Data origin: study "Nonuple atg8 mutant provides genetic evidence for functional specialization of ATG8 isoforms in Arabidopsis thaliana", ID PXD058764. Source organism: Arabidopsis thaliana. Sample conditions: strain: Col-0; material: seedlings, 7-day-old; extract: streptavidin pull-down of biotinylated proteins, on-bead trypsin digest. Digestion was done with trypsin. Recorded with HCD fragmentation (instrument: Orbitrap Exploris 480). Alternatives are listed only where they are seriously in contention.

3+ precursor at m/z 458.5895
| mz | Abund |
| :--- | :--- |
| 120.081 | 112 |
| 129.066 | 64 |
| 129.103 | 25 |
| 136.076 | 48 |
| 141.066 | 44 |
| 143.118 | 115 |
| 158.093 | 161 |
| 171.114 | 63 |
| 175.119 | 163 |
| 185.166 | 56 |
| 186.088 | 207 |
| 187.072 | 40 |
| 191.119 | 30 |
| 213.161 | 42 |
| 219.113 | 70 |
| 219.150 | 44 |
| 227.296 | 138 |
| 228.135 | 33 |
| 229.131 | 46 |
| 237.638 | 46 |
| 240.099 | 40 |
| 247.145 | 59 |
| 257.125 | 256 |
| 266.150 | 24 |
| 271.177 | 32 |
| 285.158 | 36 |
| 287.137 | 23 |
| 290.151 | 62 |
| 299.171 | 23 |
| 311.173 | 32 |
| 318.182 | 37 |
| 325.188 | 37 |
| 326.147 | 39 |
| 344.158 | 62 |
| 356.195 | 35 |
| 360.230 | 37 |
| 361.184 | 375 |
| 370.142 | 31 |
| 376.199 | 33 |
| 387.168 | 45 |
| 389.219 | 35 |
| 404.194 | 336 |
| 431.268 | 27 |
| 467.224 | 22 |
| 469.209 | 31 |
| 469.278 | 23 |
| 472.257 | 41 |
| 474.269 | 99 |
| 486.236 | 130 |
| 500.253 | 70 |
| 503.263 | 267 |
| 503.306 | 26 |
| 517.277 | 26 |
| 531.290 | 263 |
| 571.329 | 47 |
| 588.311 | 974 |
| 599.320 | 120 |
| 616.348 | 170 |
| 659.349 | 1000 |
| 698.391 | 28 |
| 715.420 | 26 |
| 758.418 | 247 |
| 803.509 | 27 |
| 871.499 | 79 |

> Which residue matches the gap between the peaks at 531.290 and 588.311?
A residue mass of 57.021, that of glycine (G), matches the observed gap of 57.021.

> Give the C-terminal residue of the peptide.
Arginine, symbol R.

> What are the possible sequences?
NAAFVLVAGGLGER
Chance of being right: 0.99

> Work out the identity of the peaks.
y7 at 659.349 | y6 at 588.311 | y3 at 361.184 | b4 at 404.194 | b5 at 503.263 | y5 at 531.290 | b3 at 257.125 | y8 at 758.418 | b2 at 186.088 | b6 at 616.348 | y1 at 175.119 | a2 at 158.093 | b5-NH3 at 486.236 | b6-NH3 at 599.320 | int VA-CO at 143.118 | immonium F at 120.081 | y4 at 474.269 | y9 at 871.499 | int AF at 219.113 | int AG at 129.066 | int VA at 171.114 | int AAF at 290.151 | y3-NH3 at 344.158 | int FV at 247.145 | int VL-CO at 185.166 | a3 at 229.131 | y4++ at 237.638 | b4-NH3 at 387.168 | int FV-CO at 219.150 | int VL at 213.161 | b3-NH3 at 240.099 | int GE at 187.072 | int FVL at 360.230 | int AFV at 318.182 | int VAGG at 285.158 | int AAFV at 389.219 | a4 at 376.199 | int VAG at 228.135 | int AF-CO at 191.119 | b7-NH3 at 698.391 | int AFVL at 431.268 | b7 at 715.420 | y5++ at 266.150 | y2-NH3 at 287.137 | int AGGL at 299.171